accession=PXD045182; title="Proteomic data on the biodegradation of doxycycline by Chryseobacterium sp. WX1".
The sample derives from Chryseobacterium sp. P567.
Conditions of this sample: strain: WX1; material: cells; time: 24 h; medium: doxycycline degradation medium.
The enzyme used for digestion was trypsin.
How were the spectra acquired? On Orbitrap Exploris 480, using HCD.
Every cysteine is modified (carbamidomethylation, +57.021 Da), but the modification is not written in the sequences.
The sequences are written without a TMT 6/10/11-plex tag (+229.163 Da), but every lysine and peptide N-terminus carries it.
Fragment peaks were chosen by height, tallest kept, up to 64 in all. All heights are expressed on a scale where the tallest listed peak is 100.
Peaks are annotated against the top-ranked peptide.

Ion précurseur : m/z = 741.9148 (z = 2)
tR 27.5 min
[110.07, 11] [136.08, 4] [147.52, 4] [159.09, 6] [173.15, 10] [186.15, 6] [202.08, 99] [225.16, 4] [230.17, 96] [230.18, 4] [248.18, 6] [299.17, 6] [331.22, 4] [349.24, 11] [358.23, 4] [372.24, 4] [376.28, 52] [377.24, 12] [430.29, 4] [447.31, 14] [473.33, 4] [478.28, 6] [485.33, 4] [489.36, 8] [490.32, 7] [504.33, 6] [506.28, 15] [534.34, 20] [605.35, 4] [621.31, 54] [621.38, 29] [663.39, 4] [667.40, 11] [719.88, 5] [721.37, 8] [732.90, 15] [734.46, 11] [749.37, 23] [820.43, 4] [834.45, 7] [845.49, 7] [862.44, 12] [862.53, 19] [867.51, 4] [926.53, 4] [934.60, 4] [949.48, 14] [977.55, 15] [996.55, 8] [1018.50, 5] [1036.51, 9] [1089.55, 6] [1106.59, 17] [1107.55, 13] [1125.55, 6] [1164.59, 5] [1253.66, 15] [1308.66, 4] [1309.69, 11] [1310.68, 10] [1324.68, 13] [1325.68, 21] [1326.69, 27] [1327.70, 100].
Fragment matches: y1 376.28 | y2 447.31 | y3 534.34 | y4 621.38 | y5 734.46 | y7 977.55 | y8 1106.59 | b1 377.24 | b2 506.28 | b3 621.31 | b4 749.37 | b5 862.44 | b6 949.48 | b7 1036.51 | b8 1107.55 | y2-NH3 430.29 | y6-NH3 845.49 | b7-H2O 1018.50 | b8-H2O 1089.55 | a1 349.24 | a2 478.28 | a4 721.37 | a5 834.45 | precursor-H2O(2+) 732.90 | tag ion 230.17
Proposed peptide: FEDQLSSAK
Probability: 99%
Modifications: only the fixed ones; Elemental formula: C60[13C]8H109N13[15N]2O21; Error: +1.3 ppm; Intensity explained: 50%; Cleavage: one end was not made by the enzyme; Order taken from the database: none